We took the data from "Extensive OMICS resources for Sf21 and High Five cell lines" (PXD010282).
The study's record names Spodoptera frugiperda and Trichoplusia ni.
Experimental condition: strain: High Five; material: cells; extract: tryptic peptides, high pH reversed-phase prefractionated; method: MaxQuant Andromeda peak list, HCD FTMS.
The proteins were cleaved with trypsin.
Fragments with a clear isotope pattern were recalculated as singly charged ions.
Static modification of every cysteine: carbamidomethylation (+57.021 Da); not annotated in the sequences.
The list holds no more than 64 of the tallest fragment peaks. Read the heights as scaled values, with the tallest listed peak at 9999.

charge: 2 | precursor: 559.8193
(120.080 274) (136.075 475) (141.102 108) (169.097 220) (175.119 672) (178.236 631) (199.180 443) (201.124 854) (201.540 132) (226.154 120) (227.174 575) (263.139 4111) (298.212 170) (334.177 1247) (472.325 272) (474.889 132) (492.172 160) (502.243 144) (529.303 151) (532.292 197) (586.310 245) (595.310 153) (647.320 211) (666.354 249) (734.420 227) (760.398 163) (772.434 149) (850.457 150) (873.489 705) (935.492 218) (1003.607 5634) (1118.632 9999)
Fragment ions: 175.12 y1 +R, 472.33 y4 +LLA, 734.42 y6 +FD, 1003.61 y8 +IR, 532.29 b4, 647.32 b5 +D, 760.40 b6 +L, 873.49 b7 +L, 201.12 a2, 1118.63 precursor, 298.21 LLA internal, 120.08 F immonium
Peptide call: DIRFDLLAR, near certain, 99%
Intensity explained: 66%; Bond coverage: 7 of 8; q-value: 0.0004